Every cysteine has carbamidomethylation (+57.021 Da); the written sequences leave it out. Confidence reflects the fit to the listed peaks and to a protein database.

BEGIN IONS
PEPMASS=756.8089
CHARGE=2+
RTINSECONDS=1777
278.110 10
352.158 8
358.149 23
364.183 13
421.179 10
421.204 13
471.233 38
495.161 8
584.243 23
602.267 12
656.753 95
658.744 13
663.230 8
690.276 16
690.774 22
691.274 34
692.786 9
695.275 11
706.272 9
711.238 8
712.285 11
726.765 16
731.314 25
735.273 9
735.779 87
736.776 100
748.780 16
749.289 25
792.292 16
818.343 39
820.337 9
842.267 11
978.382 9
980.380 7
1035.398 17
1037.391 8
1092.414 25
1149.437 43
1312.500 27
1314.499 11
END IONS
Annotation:
int. YGG 278.110
y3 358.149
b3 364.183
b4 421.204
y4 471.233
y5 602.267
y12²⁺ 656.753
b7 695.275
y6 731.314
y7 818.343
y8 978.382
y9 1035.398
y10 1092.414
y11 1149.437
y12 1312.500
Likeliest peptide: TVYGGGCSEMLMAH (0.99)
Modifications: only the fixed ones
Chemical formula: C62H97N17O21S3
Calculated monoisotopic mass: 1511.6207 Da
Mass error: -11.5 ppm
Bonds covered: 10 of 13
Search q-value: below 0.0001
Neutral mass: 1511.603 Da
Peptide ends: one end was not made by the enzyme
Residues the ladder does not order: T1-V2, M12-H14

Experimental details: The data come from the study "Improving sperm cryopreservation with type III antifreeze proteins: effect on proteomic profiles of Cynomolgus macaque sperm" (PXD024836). Washed sperm were sonicated in lysis buffer, and protein was quantified by BCA and digested with trypsin. Peptides were separated on a 25 cm C18 column with a nanoElute UHPLC and analysed label-free on a timsTOF Pro in PASEF mode. Protein cleavage by trypsin. Acquired on timsTOF Pro.